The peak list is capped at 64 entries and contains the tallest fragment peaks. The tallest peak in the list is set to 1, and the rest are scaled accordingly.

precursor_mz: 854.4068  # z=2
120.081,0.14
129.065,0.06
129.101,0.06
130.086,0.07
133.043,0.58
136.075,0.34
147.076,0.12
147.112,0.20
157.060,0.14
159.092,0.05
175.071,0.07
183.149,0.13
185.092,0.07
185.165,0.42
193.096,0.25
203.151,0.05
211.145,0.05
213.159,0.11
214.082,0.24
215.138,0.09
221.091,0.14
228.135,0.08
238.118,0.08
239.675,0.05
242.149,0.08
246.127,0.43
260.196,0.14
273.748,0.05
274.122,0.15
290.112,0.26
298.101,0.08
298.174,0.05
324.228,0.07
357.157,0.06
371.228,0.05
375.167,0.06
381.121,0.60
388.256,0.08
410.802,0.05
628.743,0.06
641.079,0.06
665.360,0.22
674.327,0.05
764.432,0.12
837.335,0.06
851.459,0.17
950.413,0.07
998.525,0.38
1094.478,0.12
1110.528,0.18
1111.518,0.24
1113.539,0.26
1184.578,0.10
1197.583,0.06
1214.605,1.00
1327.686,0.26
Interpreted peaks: 1214.605 y10, 381.121 b3, 133.043 imm. C(cam), 246.127 internal C(+57.02)I-CO, 998.525 y8, 136.075 imm. Y, 1327.686 y11, 193.096 a2, 665.360 y5, 147.112 y1, 851.459 y7, 274.122 internal C(+57.02)I, 120.081 imm. F, 221.091 b2, 260.196 y2, 764.432 y6, 215.138 internal IT, 242.149 internal QI, 388.256 y3, 130.086 y1-NH3, 1197.583 y10-NH3, 357.157 internal C(+57.02)IT-H2O, 375.167 internal C(+57.02)IT, 129.101 y1-H2O, 371.228 y3-NH3
Likeliest peptide: GYC(+57.02)ITDFSVNYQIK (0.99)
Monoisotopic mass: 1706.7974 Da | Mass error: +1.0 ppm | Explained intensity: 62% | Cleavages seen: 10 of 13 | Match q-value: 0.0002 | Neutral mass: 1706.799 Da | Stretches of unproven order: G1-Y2, T5-D6, N10-Y11

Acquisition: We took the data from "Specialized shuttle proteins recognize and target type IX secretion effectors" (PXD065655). The sample was prepared from Flavobacterium johnsoniae. The sample: strain: CJ1827 (streptomycin-resistant derivative of ATCC 17061); material: cell lysate; medium: Casitone Yeast Extract (CYE); extract: anti-GFP co-immunoprecipitation after DSSO cross-linking. Cleaved with trypsin. The mass spectrometer used for acquisition was Q Exactive Plus. Multiply charged fragments may be listed at their singly charged m/z, since the data were charge-deconvoluted.